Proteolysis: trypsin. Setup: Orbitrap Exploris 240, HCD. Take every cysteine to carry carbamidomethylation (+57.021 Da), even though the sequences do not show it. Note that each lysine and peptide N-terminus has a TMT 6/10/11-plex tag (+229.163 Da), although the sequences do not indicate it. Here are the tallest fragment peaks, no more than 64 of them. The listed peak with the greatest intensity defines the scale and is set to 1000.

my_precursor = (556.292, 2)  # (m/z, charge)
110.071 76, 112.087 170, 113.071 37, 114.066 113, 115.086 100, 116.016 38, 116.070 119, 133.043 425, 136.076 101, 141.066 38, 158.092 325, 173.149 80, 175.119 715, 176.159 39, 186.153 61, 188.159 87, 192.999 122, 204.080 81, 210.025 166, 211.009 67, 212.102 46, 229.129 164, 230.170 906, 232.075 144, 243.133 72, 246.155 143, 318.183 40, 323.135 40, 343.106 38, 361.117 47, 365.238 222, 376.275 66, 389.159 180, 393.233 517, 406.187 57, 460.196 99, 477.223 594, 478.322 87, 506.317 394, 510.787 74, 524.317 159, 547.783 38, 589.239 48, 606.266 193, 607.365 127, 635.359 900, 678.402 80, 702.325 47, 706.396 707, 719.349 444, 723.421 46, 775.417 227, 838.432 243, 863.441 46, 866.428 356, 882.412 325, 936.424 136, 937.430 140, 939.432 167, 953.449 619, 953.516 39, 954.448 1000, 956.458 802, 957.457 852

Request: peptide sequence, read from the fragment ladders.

The 2+ precursor ion, m/z 556.292, has neutral mass 1110.569 Da.

y series, reading in from the C-terminus, initial value water plus a proton (19.018):
y1 175.119: +156.101 = R
y2 246.155: +71.036 = A
y3 406.187: +160.032 = C(+57.02)
y4 477.223: +71.036 = A
y5 606.266: +129.043 = E
y6 719.349: +113.083 = L/I
Last y ion to whole peptide (MH+): 392.23 = Y with the terminal +229.16

b series, reading in from the N-terminus, initial value a proton (1.007):
b1 393.233: +392.226 = Y with the terminal +229.16
b2 506.317: +113.084 = L/I
b3 635.359: +129.042 = E
b4 706.396: +71.037 = A
b5 866.428: +160.032 = C(+57.02)
Beyond the last b ion, up to the whole peptide (MH+, less water): 227.14 = perhaps A + R, or L/I + N, or Q + V (order unknown)

The matched peptide is YIEACAR, calculated mass 1110.569 Da. The masses do not tell L from I, so that choice is not read from the ladders.

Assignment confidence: almost certain
Peak labels:
112.087	immonium R-NH3
133.043	immonium C(cam)
136.076	immonium Y
158.092	y1-NH3
175.119	y1
204.080	internal AC-CO
229.129	y2-NH3
230.170	whole tag
232.075	internal AC
243.133	internal IE
246.155	y2
343.106	internal EAC-H2O
361.117	internal EAC
365.238	a1
389.159	y3-NH3
393.233	b1
406.187	y3
460.196	y4-NH3
477.223	y4
478.322	a2
506.317	b2
547.783	precursor-NH3++
589.239	y5-NH3
606.266	y5
607.365	a3
635.359	b3
678.402	a4
702.325	y6-NH3
706.396	b4
719.349	y6
838.432	a5
866.428	b5